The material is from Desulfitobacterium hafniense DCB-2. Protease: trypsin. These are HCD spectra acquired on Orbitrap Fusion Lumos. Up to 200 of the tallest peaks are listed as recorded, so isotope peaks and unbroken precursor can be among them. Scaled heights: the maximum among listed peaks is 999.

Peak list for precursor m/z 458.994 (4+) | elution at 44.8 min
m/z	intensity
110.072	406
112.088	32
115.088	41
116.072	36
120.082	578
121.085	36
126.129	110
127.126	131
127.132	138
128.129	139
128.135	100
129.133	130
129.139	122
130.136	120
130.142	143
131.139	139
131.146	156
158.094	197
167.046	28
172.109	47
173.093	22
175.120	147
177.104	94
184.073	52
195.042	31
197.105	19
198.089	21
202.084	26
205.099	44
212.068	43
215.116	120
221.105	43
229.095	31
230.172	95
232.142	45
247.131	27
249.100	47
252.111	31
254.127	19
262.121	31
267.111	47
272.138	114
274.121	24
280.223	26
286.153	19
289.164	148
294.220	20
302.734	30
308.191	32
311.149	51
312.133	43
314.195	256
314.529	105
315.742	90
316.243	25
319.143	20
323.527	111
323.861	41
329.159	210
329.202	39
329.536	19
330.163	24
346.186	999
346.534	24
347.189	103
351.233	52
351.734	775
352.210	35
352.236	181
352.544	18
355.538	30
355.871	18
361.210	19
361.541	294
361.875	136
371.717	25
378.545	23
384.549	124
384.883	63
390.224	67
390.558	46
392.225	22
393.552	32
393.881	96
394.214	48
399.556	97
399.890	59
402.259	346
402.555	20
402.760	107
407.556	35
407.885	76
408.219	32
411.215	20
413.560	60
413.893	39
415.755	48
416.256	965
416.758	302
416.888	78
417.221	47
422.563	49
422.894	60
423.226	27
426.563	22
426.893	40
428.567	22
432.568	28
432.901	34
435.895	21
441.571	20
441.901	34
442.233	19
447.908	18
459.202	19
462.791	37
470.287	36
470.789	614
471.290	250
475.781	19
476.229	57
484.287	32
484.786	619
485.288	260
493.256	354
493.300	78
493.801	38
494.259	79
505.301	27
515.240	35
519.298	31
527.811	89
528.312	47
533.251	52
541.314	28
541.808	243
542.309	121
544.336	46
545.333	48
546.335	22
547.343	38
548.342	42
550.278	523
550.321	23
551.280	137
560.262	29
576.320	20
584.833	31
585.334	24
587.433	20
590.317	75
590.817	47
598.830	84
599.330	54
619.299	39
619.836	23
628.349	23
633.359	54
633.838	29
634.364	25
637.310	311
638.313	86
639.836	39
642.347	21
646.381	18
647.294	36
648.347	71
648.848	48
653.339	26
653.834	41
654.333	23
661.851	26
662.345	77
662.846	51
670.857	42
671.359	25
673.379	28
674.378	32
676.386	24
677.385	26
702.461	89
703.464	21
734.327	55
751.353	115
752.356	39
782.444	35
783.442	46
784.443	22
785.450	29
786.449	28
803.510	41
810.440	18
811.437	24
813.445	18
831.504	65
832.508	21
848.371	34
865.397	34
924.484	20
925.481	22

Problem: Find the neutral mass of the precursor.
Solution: 1831.947 Da; that is (m/z − 1.00728) times 4.

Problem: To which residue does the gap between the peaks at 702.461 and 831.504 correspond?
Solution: Difference 129.043, in line with glutamate (E) (residue mass 129.043).

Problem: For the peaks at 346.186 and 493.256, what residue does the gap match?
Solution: The two peaks differ by 147.070; this matches phenylalanine (F), residue mass 147.068.

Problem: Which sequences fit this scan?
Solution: (tmt)-K(tmt)DEHNNSGFGGGR
Conf.: 99%
Other contenders: n/a

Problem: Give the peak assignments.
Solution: 110.072 is Imm-H, 112.088 is Imm-R-NH3, 120.082 is Imm-F, 121.085 is Imm-F isotope, 126.129 is tag reporter, 127.126 is tag reporter, 127.132 is tag reporter, 128.129 is tag reporter, 128.135 is tag reporter, 129.133 is tag reporter, 129.139 is tag reporter, 130.136 is tag reporter, 130.142 is tag reporter, 131.139 is tag reporter, 131.146 is tag reporter, 158.094 is y1-NH3, 175.120 is y1, 177.104 is internal GF-CO, 184.073 is internal NS-H2O, 202.084 is internal NS, 205.099 is internal GF, 215.116 is y2-NH3, 229.095 is internal NN, 230.172 is cleaved tag, 232.142 is y2, 247.131 is y5^2, 249.100 is internal EH-H2O, 252.111 is internal HN, 262.121 is internal GFG, 267.111 is internal EH, 272.138 is y3-NH3, 289.164 is y3, 294.220 is b1^2, 319.143 is internal GFGG, 323.527 is b4^3, 323.861 is b4^3 isotope, 329.159 is y4-NH3, 330.163 is y4-NH3 isotope, 346.186 is y4, 347.189 is y4 isotope, 351.734 is b2^2, 352.236 is b2^2 isotope, 361.541 is b5^3, 361.875 is b5^3 isotope, 399.556 is b6^3, 399.890 is b6^3 isotope, 416.256 is b3^2, 416.758 is b3^2 isotope, 428.567 is b7^3, 475.781 is b4-H2O^2, 476.229 is y5-NH3, 484.786 is b4^2, 485.288 is b4^2 isotope, 493.256 is y5, 494.259 is y5 isotope, 533.251 is y6-NH3, 541.808 is b5^2, 542.309 is b5^2 isotope, 550.278 is y6, 551.280 is y6 isotope, 587.433 is b1, 590.317 is b6-NH3^2, 590.817 is b6-NH3^2 isotope, 598.830 is b6^2, 599.330 is b6^2 isotope, 619.299 is y7-H2O, 633.838 is b7-NH3^2, 637.310 is y7, 638.313 is y7 isotope, 642.347 is b7^2, 661.851 is b8-H2O^2, 662.345 is b8-NH3^2, 662.846 is b8-NH3^2 isotope, 670.857 is b8^2, 671.359 is b8^2 isotope, 702.461 is b2, 703.464 is b2 isotope, 734.327 is y8-NH3, 751.353 is y8, 752.356 is y8 isotope, 803.510 is a3, 831.504 is b3, 832.508 is b3 isotope, 848.371 is y9-NH3, 865.397 is y9

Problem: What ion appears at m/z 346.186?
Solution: The ion y4 gives the peak at m/z 346.186; it corresponds to the last 4 residues (GGGR), charge 1+.